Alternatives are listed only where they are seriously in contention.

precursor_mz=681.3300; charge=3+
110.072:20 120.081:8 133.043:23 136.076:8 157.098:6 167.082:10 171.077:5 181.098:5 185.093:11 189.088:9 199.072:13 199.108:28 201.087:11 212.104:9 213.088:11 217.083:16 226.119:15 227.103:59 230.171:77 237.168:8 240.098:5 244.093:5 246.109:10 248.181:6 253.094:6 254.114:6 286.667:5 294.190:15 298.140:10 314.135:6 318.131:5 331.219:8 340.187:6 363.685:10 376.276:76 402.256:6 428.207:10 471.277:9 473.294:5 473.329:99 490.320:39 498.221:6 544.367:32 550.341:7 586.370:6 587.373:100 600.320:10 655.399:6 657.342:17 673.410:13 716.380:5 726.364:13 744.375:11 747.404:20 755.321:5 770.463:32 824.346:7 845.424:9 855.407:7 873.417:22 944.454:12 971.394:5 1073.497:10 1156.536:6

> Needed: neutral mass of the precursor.
Neutral mass = 3 × (m/z − 1.00728) = 2040.968 Da.

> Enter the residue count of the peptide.
Residue count: 15.

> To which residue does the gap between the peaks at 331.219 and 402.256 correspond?
gap=71.037; residue=alanine (A); residue mass=71.037

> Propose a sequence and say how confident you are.
[+229.1629]-TAS[+79.9663]EGSEAETPEAPK[+229.1629]
Confidence: very high

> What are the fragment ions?
intact tag (230.171), y2^2 (237.168), internal PEA (298.140), b1 (331.219), y1 (376.276), b2 (402.256), b3-H3PO4 (471.277), y2 (473.329), y3 (544.367), b4-H3PO4 (600.320), y4-H2O (655.399), b5-H3PO4 (657.342), y4 (673.410), b6-H3PO4 (744.375), b5 (755.321), y5 (770.463), b6-H2O (824.346), b7-H3PO4 (873.417), b8-H3PO4 (944.454), b7 (971.394), b9-H3PO4 (1073.497)

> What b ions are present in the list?
b1, b2, b5 and b7.

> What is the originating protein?
La-related protein 7 (Larp7, Q05CL8), residues 251 to 265.